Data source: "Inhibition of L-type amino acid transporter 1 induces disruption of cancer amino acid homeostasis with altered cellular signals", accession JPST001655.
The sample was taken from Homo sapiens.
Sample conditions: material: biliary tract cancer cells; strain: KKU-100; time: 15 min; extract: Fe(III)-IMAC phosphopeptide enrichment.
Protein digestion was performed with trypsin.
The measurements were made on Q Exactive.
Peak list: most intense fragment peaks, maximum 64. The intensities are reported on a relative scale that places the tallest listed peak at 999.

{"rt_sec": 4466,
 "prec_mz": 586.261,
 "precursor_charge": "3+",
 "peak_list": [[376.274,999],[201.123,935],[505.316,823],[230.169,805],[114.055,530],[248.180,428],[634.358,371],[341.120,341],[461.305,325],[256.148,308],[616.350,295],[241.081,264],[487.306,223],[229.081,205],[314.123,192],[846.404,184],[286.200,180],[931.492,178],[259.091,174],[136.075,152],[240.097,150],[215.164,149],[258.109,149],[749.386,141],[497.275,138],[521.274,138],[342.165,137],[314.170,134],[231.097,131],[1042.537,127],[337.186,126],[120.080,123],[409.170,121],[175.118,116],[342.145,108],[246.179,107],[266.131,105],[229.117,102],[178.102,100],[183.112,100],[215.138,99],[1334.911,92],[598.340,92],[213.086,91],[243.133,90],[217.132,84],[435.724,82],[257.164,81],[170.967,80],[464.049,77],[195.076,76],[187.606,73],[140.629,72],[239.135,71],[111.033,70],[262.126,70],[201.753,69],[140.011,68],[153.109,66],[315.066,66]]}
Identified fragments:
376.274  y(1)+
505.316  y(2)+
230.169  whole tag
114.055  b(1)+
634.358  y(3)+
616.350  y(3)-H2O+
487.306  y(2)-H2O+
229.081  b(2)+
931.492  y(6)-H3PO4+
749.386  y(4)+
342.165  b(3)+
314.170  a(3)+
Ranked matches: {"[Acetyl]-ADLEEQLS[Phospho]DEEK[TMT6plex]": "very high, 99%"}
Modifications: acetylation on the N-terminus, phosphorylation on S8 and a TMT 6/10/11-plex tag on K12
Monoisotopic mass: 1755.7655 Da
Bonds covered: 7 of 11
From protein: F-actin-capping protein subunit alpha-2 (CAPZA2, P47755)
Protein positions: 2-13
Organism: Homo sapiens
Precursor neutral mass: 1755.761 Da